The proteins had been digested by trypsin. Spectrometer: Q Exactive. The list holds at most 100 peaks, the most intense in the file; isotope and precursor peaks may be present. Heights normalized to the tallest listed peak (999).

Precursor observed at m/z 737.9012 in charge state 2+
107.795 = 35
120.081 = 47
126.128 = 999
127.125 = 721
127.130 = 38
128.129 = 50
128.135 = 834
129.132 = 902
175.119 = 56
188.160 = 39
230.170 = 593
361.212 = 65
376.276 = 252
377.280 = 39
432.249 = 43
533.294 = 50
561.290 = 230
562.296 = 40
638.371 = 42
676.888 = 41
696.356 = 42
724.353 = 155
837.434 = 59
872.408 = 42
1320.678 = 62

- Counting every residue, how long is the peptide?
  8 amino acid residues.

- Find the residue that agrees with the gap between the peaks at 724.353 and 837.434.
  Peak-to-peak difference 113.081; matches leucine or isoleucine (L/I), residue mass 113.084.

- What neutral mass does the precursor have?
  Neutral mass = 2 × (m/z − 1.00728) = 1473.788 Da.

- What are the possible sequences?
  [TMT6plex]-MAEYLFDK[TMT6plex]
Assignment confidence: almost certain, 99%

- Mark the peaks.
  126.128: reporter ion, 129.132: reporter ion, 128.135: reporter ion, 127.125: reporter ion, 230.170: intact tag, 376.276: y(1), 561.290: b(3), 724.353: b(4), 361.212: b(1), 837.434: b(5), 533.294: a(3), 128.129: reporter ion, 120.081: imm. F, 432.249: b(2), 638.371: y(3), 696.356: a(4), 562.296: b(3) iso1, 377.280: y(1) iso1, 127.130: reporter ion